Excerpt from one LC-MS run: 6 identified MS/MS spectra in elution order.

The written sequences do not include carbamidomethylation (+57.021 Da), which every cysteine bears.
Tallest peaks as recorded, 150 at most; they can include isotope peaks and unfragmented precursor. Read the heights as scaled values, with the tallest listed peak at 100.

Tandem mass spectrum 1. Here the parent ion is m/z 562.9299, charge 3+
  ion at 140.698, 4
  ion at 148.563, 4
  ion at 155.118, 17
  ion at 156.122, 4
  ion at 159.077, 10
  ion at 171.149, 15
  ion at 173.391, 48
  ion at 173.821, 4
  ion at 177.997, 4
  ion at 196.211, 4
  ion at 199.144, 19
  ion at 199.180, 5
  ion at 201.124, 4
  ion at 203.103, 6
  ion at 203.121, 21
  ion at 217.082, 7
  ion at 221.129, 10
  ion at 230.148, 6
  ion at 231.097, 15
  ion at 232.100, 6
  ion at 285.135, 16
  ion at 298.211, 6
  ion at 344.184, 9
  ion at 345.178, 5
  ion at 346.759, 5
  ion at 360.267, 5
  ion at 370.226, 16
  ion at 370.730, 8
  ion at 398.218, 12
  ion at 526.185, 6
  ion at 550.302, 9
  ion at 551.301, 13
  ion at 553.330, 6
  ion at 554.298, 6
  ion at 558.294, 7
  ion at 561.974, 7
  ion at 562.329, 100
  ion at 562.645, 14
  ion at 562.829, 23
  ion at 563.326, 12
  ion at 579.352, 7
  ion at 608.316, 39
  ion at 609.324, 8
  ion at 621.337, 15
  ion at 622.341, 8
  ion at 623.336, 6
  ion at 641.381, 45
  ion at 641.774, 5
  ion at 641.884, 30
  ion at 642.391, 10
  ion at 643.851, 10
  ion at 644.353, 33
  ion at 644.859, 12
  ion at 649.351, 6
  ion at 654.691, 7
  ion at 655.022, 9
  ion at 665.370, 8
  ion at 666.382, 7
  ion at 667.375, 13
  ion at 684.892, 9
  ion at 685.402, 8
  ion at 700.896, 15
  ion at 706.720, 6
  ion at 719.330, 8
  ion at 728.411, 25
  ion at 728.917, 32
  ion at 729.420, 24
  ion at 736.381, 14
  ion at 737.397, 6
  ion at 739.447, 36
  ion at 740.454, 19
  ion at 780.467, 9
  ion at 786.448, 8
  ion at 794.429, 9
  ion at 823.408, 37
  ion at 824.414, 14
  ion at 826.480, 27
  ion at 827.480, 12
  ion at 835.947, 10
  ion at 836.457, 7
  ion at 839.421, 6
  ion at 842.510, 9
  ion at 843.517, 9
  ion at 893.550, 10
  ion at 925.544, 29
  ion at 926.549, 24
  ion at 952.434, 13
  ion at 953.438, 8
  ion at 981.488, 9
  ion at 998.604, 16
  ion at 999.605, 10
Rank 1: SATDALM(ox)SASQGFTQR
ID confidence: strong
Not ruled out: none
Monoisotopic mass: 1685.7679 Da; Intensity explained: 12%; Bonds covered: 6 of 15; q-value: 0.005; From protein: Chaperone protein DnaK (dnaK, A0A0D8FY77); Location: 558-573
Fragment assignments:
y4 551.30
y5 608.32
y6 736.38
y7 823.41
y9 981.49
b2 159.08
y5 isotope 609.32
y7 isotope 824.41

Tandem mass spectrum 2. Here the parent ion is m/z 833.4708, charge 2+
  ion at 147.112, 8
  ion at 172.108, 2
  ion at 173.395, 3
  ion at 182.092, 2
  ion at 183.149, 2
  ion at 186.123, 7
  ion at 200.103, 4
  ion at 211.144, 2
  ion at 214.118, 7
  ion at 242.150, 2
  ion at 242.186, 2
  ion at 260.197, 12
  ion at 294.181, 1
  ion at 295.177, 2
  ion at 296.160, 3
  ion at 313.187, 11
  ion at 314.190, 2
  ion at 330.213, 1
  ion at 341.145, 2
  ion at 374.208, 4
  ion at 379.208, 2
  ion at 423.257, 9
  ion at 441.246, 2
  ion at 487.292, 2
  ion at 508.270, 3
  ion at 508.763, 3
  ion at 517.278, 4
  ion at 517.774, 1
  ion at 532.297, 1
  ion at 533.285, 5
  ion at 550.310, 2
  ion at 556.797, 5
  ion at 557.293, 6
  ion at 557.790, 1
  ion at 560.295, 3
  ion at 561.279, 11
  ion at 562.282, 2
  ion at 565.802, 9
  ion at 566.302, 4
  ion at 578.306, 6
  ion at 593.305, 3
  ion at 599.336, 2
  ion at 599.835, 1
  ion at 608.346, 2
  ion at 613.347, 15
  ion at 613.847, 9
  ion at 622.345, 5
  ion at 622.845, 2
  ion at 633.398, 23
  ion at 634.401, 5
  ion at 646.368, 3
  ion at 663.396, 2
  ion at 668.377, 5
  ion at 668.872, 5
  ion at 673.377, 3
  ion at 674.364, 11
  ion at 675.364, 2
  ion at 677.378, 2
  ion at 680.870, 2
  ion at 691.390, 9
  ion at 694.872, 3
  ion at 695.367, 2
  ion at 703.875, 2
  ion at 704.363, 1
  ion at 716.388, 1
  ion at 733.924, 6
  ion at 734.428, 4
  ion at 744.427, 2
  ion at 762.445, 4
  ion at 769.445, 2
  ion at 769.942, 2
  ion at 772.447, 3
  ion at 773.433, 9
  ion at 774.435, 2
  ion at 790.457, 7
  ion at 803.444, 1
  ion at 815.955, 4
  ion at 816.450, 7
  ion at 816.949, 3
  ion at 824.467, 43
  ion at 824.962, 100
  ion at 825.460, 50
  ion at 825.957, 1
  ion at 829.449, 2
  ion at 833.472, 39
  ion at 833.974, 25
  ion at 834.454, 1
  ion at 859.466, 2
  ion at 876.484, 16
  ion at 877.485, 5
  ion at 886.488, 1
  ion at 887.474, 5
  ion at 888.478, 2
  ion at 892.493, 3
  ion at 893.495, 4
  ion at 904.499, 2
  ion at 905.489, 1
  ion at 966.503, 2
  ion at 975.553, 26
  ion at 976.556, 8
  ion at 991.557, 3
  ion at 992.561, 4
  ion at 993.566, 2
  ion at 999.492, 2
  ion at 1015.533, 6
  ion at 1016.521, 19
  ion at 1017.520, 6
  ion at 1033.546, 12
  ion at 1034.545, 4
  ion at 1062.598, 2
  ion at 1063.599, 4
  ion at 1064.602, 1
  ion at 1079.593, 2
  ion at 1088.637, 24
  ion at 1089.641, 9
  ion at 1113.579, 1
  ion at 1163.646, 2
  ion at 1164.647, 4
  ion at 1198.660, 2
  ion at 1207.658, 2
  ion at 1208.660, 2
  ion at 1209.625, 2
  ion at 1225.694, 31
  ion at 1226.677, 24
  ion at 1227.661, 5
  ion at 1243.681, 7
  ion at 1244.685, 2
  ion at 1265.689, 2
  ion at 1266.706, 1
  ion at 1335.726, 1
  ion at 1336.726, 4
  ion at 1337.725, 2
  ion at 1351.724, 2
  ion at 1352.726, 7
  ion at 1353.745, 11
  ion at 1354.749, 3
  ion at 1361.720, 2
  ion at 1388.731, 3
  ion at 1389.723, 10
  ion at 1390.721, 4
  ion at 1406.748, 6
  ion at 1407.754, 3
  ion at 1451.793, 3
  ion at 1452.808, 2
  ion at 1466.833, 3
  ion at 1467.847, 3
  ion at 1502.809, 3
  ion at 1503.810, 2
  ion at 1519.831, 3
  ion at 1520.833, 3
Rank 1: QALQHLVNEPLYLK
ID confidence: very strong
Not ruled out: none
Monoisotopic mass: 1664.9250 Da; Intensity explained: 85%; Bonds covered: 13 of 13; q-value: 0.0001; From protein: Bacterial extracellular solute-binding protein (FEAC_15970, A0A0D8FTR0); Location: 385-398
Fragment assignments:
y1 147.11
y2 260.20
y3 423.26
y5 633.40
y6 762.45
y7 876.48
y8 975.55
y9 1088.64
y10 1225.69
y10^2+ 613.35
y11 1353.75
y11^2+ 677.38
y12 1466.83
y12^2+ 733.92
y13^2+ 769.45
b2 200.10
b3 313.19
b4 441.25
b5 578.31
b6 691.39
b7 790.46
b8 904.50
b9 1033.55
b9^2+ 517.28
b10^2+ 565.80
b11 1243.68
b11^2+ 622.35
b12 1406.75
b12^2+ 703.88
b13 1519.83
y2-H2O 242.19
y6-H2O 744.43
y7-NH3 859.47
y11-NH3 1336.73
y11-H2O^2+ 668.38
y11-NH3^2+ 668.87
b2-H2O 182.09
b3-H2O 295.18
b3-NH3 296.16
b5-H2O 560.30
b5-NH3 561.28
b6-H2O 673.38
b6-NH3 674.36
b7-H2O 772.45
b7-NH3 773.43
b8-H2O 886.49
b8-NH3 887.47
b9-H2O 1015.53
b9-NH3 1016.52
b9-H2O^2+ 508.27
b9-NH3^2+ 508.76
b10-NH3 1113.58
b10-H2O^2+ 556.80
b10-NH3^2+ 557.29
b12-H2O 1388.73
b12-NH3 1389.72
b12-H2O^2+ 694.87
b13-NH3 1502.81
a2 172.11
a5 550.31
a6 663.40
prec-H2O^2+ 824.47
prec-NH3^2+ 824.96
prec^2+ 833.47
internal PL-CO 183.15
internal VN-CO 186.12
internal PL 211.14
internal VN 214.12
internal LQ 242.15
internal NEP 341.15
internal PLY 374.21
internal LQH 379.21
internal PLYL 487.29
b3 isotope 314.19
b10-NH3^2+ isotope 557.79
b5-NH3 isotope 562.28
b10^2+ isotope 566.30
y10^2+ isotope 613.85
b11^2+ isotope 622.85
y5 isotope 634.40
b6-NH3 isotope 675.36
y12^2+ isotope 734.43
y13^2+ isotope 769.94
b7-NH3 isotope 774.44
prec-NH3^2+ isotope 825.46
prec-NH3^2+ 2nd isotope 825.96
prec^2+ isotope 833.97
y7 isotope 877.49
b8-NH3 isotope 888.48
y8 isotope 976.56
b9-NH3 isotope 1017.52
b9 isotope 1034.55
y9 isotope 1089.64
b11 isotope 1244.69
y11-NH3 isotope 1337.73
y11 isotope 1354.75
b12-NH3 isotope 1390.72
b12 isotope 1407.75
y12 isotope 1467.85
b13-NH3 isotope 1503.81
b13 isotope 1520.83

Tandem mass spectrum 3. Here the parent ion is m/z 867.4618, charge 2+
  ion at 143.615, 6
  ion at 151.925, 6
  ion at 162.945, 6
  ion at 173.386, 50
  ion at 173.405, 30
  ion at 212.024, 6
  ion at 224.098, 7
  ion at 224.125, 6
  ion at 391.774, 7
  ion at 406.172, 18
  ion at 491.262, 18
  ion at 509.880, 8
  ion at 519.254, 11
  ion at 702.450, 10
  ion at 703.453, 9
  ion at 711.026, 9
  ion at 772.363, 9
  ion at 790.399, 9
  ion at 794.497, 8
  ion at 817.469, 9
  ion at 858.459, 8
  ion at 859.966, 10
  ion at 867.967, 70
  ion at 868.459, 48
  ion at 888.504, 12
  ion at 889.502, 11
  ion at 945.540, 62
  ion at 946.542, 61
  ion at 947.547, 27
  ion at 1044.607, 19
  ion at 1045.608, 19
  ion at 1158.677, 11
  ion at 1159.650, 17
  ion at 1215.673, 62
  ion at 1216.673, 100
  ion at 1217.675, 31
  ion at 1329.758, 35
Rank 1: YGGGAIGNVGADTLTVLR
ID confidence: strong
Not ruled out: none
Monoisotopic mass: 1732.9108 Da; Intensity explained: 43%; Bonds covered: 7 of 17; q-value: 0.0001; From protein: Baseplate J-like protein (FEAC_09190, A0A0D8FY67); Location: 399-416
Fragment assignments:
y6 702.45
y7 817.47
y8 888.50
y9 945.54
y10 1044.61
y12 1215.67
b5 406.17
b6 519.25
b9-NH3 772.36
a6 491.26
prec-H2O^2+ 858.46
y6 isotope 703.45
y8 isotope 889.50
y9 isotope 946.54
y9 2nd isotope 947.55
y10 isotope 1045.61

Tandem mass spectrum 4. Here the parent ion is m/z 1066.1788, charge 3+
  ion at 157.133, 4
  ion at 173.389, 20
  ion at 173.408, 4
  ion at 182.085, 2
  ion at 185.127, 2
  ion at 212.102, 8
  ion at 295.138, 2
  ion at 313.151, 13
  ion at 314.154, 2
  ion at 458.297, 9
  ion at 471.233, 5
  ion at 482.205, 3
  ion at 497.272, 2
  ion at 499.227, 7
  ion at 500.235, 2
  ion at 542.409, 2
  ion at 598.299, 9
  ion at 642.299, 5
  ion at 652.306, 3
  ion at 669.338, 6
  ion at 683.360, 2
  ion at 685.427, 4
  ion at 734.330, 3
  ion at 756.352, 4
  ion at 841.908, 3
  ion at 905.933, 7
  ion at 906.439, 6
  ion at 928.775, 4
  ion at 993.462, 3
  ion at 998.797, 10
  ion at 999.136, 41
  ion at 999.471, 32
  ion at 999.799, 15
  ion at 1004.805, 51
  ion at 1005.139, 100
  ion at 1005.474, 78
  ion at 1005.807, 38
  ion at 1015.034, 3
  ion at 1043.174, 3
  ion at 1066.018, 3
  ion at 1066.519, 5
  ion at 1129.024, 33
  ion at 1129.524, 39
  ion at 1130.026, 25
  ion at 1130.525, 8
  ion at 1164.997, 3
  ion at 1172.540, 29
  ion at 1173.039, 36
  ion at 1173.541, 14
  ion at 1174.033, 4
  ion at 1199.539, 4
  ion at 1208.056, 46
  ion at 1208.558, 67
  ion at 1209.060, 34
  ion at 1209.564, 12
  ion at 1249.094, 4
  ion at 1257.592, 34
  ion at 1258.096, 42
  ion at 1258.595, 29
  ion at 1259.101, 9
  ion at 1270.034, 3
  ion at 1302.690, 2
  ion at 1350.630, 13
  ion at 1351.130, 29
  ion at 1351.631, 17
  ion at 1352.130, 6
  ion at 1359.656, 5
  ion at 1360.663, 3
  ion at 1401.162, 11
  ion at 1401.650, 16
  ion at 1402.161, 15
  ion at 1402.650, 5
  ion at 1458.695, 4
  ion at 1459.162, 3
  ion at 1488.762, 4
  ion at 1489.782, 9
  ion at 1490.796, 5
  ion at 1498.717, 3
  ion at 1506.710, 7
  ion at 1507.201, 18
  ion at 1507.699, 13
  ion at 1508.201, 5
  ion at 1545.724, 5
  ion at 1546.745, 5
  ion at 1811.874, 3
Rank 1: AIPNTWVASPSFDGAHWDETEEAGGLPTIK
ID confidence: strong
Not ruled out: none
Monoisotopic mass: 3195.5149 Da; Intensity explained: 79%; Bonds covered: 13 of 29; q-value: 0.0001; From protein: DNA-directed RNA polymerase subunit beta (rpoB, A0A0D8FWV3); Location: 955-984
Fragment assignments:
y4 458.30
y7 685.43
y13 1359.66
y14 1545.72
y15^2+ 841.91
y17^2+ 905.93
y21^2+ 1129.02
y22^2+ 1172.54
y23^2+ 1208.06
y24^2+ 1257.59
y25^2+ 1350.63
y26^2+ 1401.16
y28^2+ 1506.71
y28^3+ 1004.81
b2 185.13
b5 497.27
b6 683.36
y23-NH3^2+ 1199.54
y24-NH3^2+ 1249.09
a2 157.13
internal PN 212.10
internal PNT-H2O 295.14
internal PNT 313.15
internal PNTW 499.23
internal PNTWV 598.30
internal PNTWVA 669.34
internal PNT isotope 314.15
internal PNTW isotope 500.24
y17^2+ isotope 906.44
y28^3+ isotope 1005.14
y28^3+ 2nd isotope 1005.47
y28^3+ 3rd isotope 1005.81
y21^2+ isotope 1129.52
y21^2+ 2nd isotope 1130.03
y21^2+ 3rd isotope 1130.53
y22^2+ isotope 1173.04
y22^2+ 2nd isotope 1173.54
y22^2+ 3rd isotope 1174.03
y23^2+ isotope 1208.56
y23^2+ 2nd isotope 1209.06
y23^2+ 3rd isotope 1209.56
y24^2+ isotope 1258.10
y24^2+ 2nd isotope 1258.60
y24^2+ 3rd isotope 1259.10
y25^2+ isotope 1351.13
y25^2+ 2nd isotope 1351.63
y25^2+ 3rd isotope 1352.13
y13 isotope 1360.66
y28^2+ isotope 1507.20
y28^2+ 2nd isotope 1507.70
y28^2+ 3rd isotope 1508.20

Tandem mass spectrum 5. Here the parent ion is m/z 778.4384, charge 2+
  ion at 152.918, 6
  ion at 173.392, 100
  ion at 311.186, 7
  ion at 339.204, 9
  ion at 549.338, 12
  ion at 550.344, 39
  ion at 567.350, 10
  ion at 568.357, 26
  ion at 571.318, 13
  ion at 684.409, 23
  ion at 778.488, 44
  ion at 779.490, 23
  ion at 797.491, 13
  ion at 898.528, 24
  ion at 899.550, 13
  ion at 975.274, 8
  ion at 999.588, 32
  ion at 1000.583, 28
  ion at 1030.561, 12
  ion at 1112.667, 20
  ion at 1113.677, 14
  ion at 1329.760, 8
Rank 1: VSAGELTTLIAEVPR
ID confidence: strong
Not ruled out: none
Monoisotopic mass: 1554.8617 Da; Intensity explained: 34%; Bonds covered: 6 of 14; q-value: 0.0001; From protein: DNA primase (dnaG1, A0A0D8FRR7); Location: 547-561
Fragment assignments:
y5 571.32
y6 684.41
y7 797.49
y8 898.53
y9 999.59
y10 1112.67
y9 isotope 1000.58
y10 isotope 1113.68

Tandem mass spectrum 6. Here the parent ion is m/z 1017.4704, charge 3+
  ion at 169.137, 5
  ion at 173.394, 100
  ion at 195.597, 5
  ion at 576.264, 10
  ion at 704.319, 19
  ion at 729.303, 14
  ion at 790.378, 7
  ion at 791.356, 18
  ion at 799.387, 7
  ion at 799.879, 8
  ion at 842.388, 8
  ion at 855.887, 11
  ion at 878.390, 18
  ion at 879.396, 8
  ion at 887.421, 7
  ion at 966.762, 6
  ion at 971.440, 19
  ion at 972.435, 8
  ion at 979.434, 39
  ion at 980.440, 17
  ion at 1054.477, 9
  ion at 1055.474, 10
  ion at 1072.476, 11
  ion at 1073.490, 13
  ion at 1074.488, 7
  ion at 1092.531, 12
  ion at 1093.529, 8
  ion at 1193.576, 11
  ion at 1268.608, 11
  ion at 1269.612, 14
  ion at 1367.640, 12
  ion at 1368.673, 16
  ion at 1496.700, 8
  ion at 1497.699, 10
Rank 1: (pyro)-QHGFFEIETPVVETMETLTSSGAGENEK
ID confidence: very strong
Not ruled out: none
Monoisotopic mass: 3049.3863 Da; Intensity explained: 66%; Bonds covered: 15 of 27; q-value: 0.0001; From protein: Histidine--tRNA ligase (hisS, A0A0D8FTV4); Location: 34-61
Fragment assignments:
y5 576.26
y7 704.32
y8 791.36
y9 878.39
y10 979.43
y11 1092.53
y12 1193.58
b6 729.30
b7 842.39
b8 971.44
b9 1072.48
b11 1268.61
b12 1367.64
b13 1496.70
b14^2+ 799.39
b9-H2O 1054.48
b14-H2O^2+ 790.38
b15-H2O^2+ 855.89
y9 isotope 879.40
b8 isotope 972.44
y10 isotope 980.44
b9-H2O isotope 1055.47
y11 isotope 1093.53
b11 isotope 1269.61
b13 isotope 1497.70

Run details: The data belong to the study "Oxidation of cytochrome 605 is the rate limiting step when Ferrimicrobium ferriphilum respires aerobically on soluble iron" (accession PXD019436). Sample organism: Ferrimicrobium acidiphilum DSM 19497. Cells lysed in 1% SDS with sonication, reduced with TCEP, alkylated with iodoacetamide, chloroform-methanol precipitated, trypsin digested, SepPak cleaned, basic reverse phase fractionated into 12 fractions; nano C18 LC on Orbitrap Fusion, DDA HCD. Conditions of this sample: run type: fraction series; strain: DSM 19497; material: cells; fraction: basic reverse phase fraction 11. Digestion protease: trypsin. These are HCD spectra acquired on Orbitrap Fusion.